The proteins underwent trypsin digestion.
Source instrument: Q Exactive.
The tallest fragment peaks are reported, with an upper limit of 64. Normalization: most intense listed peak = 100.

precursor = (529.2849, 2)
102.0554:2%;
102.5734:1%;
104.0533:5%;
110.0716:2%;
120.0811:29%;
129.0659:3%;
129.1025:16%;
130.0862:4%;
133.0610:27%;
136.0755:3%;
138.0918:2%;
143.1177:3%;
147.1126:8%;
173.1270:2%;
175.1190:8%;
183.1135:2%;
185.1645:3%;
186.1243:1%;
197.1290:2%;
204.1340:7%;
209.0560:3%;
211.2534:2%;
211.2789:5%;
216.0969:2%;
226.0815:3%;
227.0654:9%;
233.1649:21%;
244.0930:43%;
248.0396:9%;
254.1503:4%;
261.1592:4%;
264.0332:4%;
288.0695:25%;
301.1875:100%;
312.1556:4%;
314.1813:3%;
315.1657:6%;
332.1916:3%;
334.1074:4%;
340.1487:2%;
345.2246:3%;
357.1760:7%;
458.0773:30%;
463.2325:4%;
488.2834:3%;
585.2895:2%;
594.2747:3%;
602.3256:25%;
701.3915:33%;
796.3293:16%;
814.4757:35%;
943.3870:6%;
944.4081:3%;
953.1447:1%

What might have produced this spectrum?
DQLVNE[+14.0157]GIR (confidence 90%)

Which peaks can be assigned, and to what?
175.1190 (y1); 345.2246 (y3); 488.2834 (y4); 602.3256 (y5); 701.3915 (y6); 814.4757 (y7); 244.0930 (b2); 357.1760 (b3); 226.0815 (b2-H2O); 227.0654 (b2-NH3); 340.1487 (b3-NH3); 216.0969 (a2)

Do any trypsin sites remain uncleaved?
There are none.